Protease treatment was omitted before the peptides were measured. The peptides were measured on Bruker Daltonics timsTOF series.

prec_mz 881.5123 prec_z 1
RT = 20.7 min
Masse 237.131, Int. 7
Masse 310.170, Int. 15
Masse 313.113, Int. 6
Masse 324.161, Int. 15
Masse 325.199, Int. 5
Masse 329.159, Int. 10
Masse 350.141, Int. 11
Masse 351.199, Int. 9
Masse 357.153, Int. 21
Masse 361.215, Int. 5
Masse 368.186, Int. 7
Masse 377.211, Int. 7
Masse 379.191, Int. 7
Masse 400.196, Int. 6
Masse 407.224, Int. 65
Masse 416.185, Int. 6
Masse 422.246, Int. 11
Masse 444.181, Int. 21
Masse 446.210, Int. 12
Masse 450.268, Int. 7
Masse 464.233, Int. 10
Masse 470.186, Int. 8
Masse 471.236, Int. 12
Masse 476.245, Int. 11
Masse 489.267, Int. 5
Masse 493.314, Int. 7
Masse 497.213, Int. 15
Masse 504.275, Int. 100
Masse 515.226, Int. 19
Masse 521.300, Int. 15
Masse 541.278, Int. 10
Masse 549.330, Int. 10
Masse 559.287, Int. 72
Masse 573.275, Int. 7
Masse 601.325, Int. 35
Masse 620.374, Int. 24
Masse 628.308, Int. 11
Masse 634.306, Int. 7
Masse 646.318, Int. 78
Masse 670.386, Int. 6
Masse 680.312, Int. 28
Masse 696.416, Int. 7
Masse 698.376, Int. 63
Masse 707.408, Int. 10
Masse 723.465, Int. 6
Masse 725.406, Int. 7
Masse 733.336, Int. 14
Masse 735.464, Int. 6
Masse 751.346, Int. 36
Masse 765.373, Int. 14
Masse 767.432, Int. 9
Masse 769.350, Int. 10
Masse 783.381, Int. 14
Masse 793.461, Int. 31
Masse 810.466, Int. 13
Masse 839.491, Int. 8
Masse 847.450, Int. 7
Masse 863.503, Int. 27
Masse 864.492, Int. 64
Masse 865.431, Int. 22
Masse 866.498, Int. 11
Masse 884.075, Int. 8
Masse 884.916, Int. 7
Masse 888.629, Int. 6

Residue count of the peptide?
The peptide has 9 residues.

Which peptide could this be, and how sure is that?
APPGVVVSR [0.98]

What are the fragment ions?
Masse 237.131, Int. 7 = n/a
Masse 310.170, Int. 15 = n/a
Masse 313.113, Int. 6 = n/a
Masse 324.161, Int. 15 = n/a
Masse 325.199, Int. 5 = n/a
Masse 329.159, Int. 10 = n/a
Masse 350.141, Int. 11 = n/a
Masse 351.199, Int. 9 = n/a
Masse 357.153, Int. 21 = n/a
Masse 361.215, Int. 5 = y(3)
Masse 368.186, Int. 7 = n/a
Masse 377.211, Int. 7 = n/a
Masse 379.191, Int. 7 = n/a
Masse 400.196, Int. 6 = n/a
Masse 407.224, Int. 65 = n/a
Masse 416.185, Int. 6 = n/a
Masse 422.246, Int. 11 = b(5)
Masse 444.181, Int. 21 = n/a
Masse 446.210, Int. 12 = n/a
Masse 450.268, Int. 7 = n/a
Masse 464.233, Int. 10 = n/a
Masse 470.186, Int. 8 = n/a
Masse 471.236, Int. 12 = n/a
Masse 476.245, Int. 11 = n/a
Masse 489.267, Int. 5 = n/a
Masse 493.314, Int. 7 = a(6)
Masse 497.213, Int. 15 = n/a
Masse 504.275, Int. 100 = n/a
Masse 515.226, Int. 19 = n/a
Masse 521.300, Int. 15 = b(6)
Masse 541.278, Int. 10 = n/a
Masse 549.330, Int. 10 = n/a
Masse 559.287, Int. 72 = n/a
Masse 573.275, Int. 7 = n/a
Masse 601.325, Int. 35 = n/a
Masse 620.374, Int. 24 = b(7)
Masse 628.308, Int. 11 = n/a
Masse 634.306, Int. 7 = n/a
Masse 646.318, Int. 78 = n/a
Masse 670.386, Int. 6 = n/a
Masse 680.312, Int. 28 = n/a
Masse 696.416, Int. 7 = y(7)-NH3
Masse 698.376, Int. 63 = n/a
Masse 707.408, Int. 10 = b(8)
Masse 723.465, Int. 6 = n/a
Masse 725.406, Int. 7 = n/a
Masse 733.336, Int. 14 = n/a
Masse 735.464, Int. 6 = n/a
Masse 751.346, Int. 36 = n/a
Masse 765.373, Int. 14 = n/a
Masse 767.432, Int. 9 = n/a
Masse 769.350, Int. 10 = n/a
Masse 783.381, Int. 14 = n/a
Masse 793.461, Int. 31 = y(8)-NH3
Masse 810.466, Int. 13 = y(8)
Masse 839.491, Int. 8 = n/a
Masse 847.450, Int. 7 = n/a
Masse 863.503, Int. 27 = prec-H2O
Masse 864.492, Int. 64 = prec-NH3
Masse 865.431, Int. 22 = n/a
Masse 866.498, Int. 11 = n/a
Masse 884.075, Int. 8 = n/a
Masse 884.916, Int. 7 = n/a
Masse 888.629, Int. 6 = n/a
Likely co-fragmented peptide: VHSPAGMAL (1+, m/z 882.44): b(2) 237.131, b(3) 324.161, y(6) 559.287, y(7) 646.318, b(7) 680.312, b(8) 751.346, y(8) 783.381